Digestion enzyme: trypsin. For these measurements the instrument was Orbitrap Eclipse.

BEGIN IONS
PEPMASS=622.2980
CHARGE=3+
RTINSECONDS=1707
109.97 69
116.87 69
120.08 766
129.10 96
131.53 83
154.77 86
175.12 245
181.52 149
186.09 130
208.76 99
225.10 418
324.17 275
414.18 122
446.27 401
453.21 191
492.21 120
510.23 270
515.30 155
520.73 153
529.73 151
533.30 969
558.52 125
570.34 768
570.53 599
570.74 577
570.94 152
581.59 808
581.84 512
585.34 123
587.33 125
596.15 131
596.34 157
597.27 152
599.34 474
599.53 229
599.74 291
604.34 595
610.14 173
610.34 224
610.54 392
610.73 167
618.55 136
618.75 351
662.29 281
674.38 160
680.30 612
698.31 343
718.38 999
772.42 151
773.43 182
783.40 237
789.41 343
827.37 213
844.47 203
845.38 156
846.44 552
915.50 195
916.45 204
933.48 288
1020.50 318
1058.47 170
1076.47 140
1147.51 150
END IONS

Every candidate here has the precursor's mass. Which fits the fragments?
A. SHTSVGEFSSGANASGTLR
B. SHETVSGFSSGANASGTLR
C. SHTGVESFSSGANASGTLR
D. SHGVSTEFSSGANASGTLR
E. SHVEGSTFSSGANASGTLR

The answer is E, SHVEGSTFSSGANASGTLR. How many b and y ions match? 15 for A, 15 for B, 15 for C, 15 for D and 18 for E.

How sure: 99%
Peaks accounted for:
mz,ion
175.12,y1
446.27,y4
533.30,y5
604.34,y6
718.38,y7
789.41,y8
846.44,y9
933.48,y10
1020.50,y11
225.10,b2
324.17,b3
453.21,b4
510.23,b5
597.27,b6
698.31,b7
845.38,b8
1076.47,b11
1147.51,b12
515.30,y5-H2O
916.45,y10-NH3
492.21,b5-H2O
680.30,b7-H2O
827.37,b8-H2O
1058.47,b11-H2O
529.73,b11-H2O²⁺
186.09,AN internal
120.08,immonium F